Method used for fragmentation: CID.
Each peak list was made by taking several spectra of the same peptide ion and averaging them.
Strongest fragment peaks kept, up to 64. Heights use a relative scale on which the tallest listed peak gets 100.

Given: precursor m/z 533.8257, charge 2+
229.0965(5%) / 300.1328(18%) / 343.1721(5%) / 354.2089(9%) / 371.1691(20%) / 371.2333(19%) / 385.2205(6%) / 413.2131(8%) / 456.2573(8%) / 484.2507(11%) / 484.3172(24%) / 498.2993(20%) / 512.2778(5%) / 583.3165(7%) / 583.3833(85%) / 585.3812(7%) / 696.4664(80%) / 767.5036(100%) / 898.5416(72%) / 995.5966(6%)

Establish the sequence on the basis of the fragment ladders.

In neutral form, the 2+ precursor at m/z 533.8257 has a mass of 1065.637 Da.

From a start of water plus a proton (19.018), the y ions read from the C-terminal end:
y? 371.2333: +352.2155 = a gap, left open
y? 484.3172: +113.0839 = L/I
y? 583.3833: +99.0661 = V
y? 696.4664: +113.0831 = L/I
y? 767.5036: +71.0372 = A
y? 898.5416: +131.0380 = M
y? 995.5966: +97.0550 = P
Beyond the last y ion, up to the whole peptide (MH+): 71.05 = A

Series: b; read from: N-terminus; start: a proton (1.007):
b? 300.1328: +299.1255 = a gap, left open
b? 371.1691: +71.0363 = A
b? 484.2507: +113.0816 = L/I
b? 583.3165: +99.0658 = V

The steps fix APMALVL[352.2155], where a mass stands for residues that they leave open. L is written for L/I.

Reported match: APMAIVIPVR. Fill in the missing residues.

PVR weighs 352.222, for the gap of 352.2155.
Whole peptide: calculated 1065.637 Da, measured 1065.637.

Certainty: almost certain, 99%
Peak assignments:
  229.0965 internal PM
  300.1328 b3
  343.1721 a4
  354.2089 y3-NH3
  371.1691 b4
  371.2333 y3
  413.2131 internal PMAI
  456.2573 a5
  484.2507 b5
  484.3172 y4
  498.2993 y9^2
  512.2778 internal PMAIV
  583.3165 b6
  583.3833 y5
  696.4664 y6
  767.5036 y7
  898.5416 y8
  995.5966 y9